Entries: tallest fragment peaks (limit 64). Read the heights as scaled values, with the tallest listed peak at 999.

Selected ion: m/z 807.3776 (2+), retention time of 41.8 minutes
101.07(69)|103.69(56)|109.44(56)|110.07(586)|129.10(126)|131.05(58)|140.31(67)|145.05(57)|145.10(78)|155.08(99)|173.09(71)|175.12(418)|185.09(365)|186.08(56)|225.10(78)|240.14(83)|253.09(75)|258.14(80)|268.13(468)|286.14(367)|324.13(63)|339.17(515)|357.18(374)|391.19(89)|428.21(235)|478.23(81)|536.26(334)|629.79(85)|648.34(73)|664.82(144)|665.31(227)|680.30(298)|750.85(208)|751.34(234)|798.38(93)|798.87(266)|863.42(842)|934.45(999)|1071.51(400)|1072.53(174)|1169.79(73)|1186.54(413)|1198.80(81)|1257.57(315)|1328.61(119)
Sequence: (+42.01)-AATAADHAGGTGLSSER
Certainty: very high, 99%
Molecular formula: C64H104N22O27; Monoisotopic mass: 1612.7441 Da; Precursor error: -2.2 ppm; Explained intensity: 87%; Cleavages seen: 12 of 16; Species: Chlorella vulgaris
Marked peaks:
175.12	y1
391.19	y3
478.23	y4
648.34	y6
863.42	y9
934.45	y10
1071.51	y11
536.26	y11++
1186.54	y12
1257.57	y13
1328.61	y14
664.82	y14++
750.85	y16++
185.09	b2
286.14	b3
357.18	b4
428.21	b5
680.30	b7
751.34	b8
268.13	b3-H2O
339.17	b4-H2O
258.14	a3
798.38	precursor-H2O++
798.87	precursor-NH3++
145.10	internal AT-CO
155.08	internal AT-H2O
173.09	internal AT
225.10	internal DH-CO
253.09	internal DH
324.13	internal ADH
110.07	imm(H)

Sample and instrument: Source species: Chlorella vulgaris. Sample details: material: whole cells; treatment: spark discharge; extract: pellet; time: directly processed. The peptides come from proteins digested with trypsin. Instrument: Q Exactive, HCD.